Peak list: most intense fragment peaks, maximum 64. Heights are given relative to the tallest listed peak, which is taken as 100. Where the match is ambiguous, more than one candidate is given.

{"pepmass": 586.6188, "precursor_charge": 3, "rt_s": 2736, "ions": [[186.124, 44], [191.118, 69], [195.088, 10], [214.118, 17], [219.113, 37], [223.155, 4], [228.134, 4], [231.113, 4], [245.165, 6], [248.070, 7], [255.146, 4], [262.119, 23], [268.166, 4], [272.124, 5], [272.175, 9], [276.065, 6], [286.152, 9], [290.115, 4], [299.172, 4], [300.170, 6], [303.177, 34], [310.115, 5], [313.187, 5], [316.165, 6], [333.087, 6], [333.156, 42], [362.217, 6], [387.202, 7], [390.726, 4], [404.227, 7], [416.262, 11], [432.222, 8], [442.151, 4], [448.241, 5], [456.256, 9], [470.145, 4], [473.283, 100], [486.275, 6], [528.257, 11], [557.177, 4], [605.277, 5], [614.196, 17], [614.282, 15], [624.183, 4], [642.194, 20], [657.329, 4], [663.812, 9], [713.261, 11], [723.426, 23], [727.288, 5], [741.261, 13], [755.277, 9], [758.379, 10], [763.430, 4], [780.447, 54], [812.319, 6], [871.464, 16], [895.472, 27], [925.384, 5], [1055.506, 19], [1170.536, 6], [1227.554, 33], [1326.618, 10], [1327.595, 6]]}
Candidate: AFNVVGDC(cam)DGHIGIGAR
Match probability: 99%
Calculated monoisotopic mass: 1756.8315 Da | Cleavages seen: 12 of 16 | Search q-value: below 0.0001 | Precursor neutral mass: 1756.835 Da | Stretches of unproven order: A1-F2, H11-I12, G15-R17
Fragment annotation: y3 (303.177), y4 (416.262), y5 (473.283), y7 (723.426), y7^2 (362.217), y8 (780.447), y8^2 (390.726), y9 (895.472), y9^2 (448.241), y10 (1055.506), y10^2 (528.257), y11 (1170.536), y12 (1227.554), y12^2 (614.282), y13 (1326.618), y13^2 (663.812), b2 (219.113), b3 (333.156), b4 (432.222), y3-17 (286.152), y5-17 (456.256), y12-18^2 (605.277), a2 (191.118), a4 (404.227), internal NV-28 (186.124), internal GH (195.088), internal NV (214.118), internal GIG (228.134), internal DC(cam)-28 (248.070), internal FN (262.119), internal VGD (272.124), internal DC(cam) (276.065), internal GIGA (299.172), internal DGH (310.115), internal NVV (313.187), internal GDC(cam) (333.087), internal C(cam)DGH (470.145)

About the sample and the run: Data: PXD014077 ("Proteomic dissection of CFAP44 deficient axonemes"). The biological source of the sample is Leishmania mexicana MHOM/GT/2001/U1103. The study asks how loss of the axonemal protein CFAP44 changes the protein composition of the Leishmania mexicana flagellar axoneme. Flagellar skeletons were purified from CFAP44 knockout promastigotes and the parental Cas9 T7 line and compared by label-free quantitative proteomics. Sample details: strain: MHOM/GT/2001/U1103 Cas9 T7; material: flagellar skeletons (axonemes) of promastigotes; genotype: parental (Cas9 T7); extract: detergent- and salt-insoluble flagellar skeleton fraction. The protease used was trypsin. Data were collected with HCD fragmentation on Q Exactive.